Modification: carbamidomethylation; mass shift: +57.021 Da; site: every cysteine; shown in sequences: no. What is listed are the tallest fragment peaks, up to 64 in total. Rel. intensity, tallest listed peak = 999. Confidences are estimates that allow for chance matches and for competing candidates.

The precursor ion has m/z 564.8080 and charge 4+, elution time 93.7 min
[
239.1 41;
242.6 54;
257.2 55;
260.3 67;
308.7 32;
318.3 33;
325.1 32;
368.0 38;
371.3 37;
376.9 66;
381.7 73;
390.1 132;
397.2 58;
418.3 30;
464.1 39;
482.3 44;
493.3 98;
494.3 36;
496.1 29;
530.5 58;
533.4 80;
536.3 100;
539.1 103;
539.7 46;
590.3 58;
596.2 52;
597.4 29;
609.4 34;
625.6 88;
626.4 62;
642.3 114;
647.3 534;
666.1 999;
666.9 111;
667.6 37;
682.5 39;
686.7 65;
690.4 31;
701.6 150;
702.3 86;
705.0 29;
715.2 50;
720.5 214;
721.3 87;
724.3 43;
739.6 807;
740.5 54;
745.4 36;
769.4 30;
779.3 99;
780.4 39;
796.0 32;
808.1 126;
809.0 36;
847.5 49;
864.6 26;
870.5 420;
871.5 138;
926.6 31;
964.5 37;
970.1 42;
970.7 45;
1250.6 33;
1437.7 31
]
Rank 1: PGYPNLHFPLRPYYVGPIR, 90%
Matched intensity: 57%; Bond coverage: 8 of 18; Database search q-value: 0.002; Precursor neutral mass: 2255.203 Da; Cleavage: one end was not made by the enzyme
Marked peaks: {"964.5": "y8", "666.1": "y11^2", "739.6": "y12^2", "493.3": "y12^3", "808.1": "y13^2", "539.1": "y13^3", "864.6": "y14^2", "970.1": "y16^2", "701.6": "y17^3", "720.5": "y18^3", "318.3": "b3", "642.3": "b6", "779.3": "b7", "390.1": "b7^2", "926.6": "b8", "397.2": "b4-H2O", "647.3": "b11^2 or y16^3", "780.4": "b7+i"}

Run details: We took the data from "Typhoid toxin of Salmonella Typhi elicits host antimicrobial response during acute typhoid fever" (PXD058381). Species: Homo sapiens. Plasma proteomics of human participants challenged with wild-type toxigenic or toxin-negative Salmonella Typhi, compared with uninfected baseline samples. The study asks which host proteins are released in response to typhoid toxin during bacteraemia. Plasma immunodepleted of 14 abundant proteins (MARS-14), acetone precipitated, S-Trap trypsin digestion; nanoLC (125 min gradient, C18) on Orbitrap Elite, label-free quantification with MaxQuant. Sample conditions: material: blood plasma, immunodepleted of 14 abundant proteins. The peptides result from digestion with trypsin. Tandem mass spectra were obtained on LTQ Orbitrap Elite by means of CID fragmentation. Fragment tolerance: 0.5 m/z.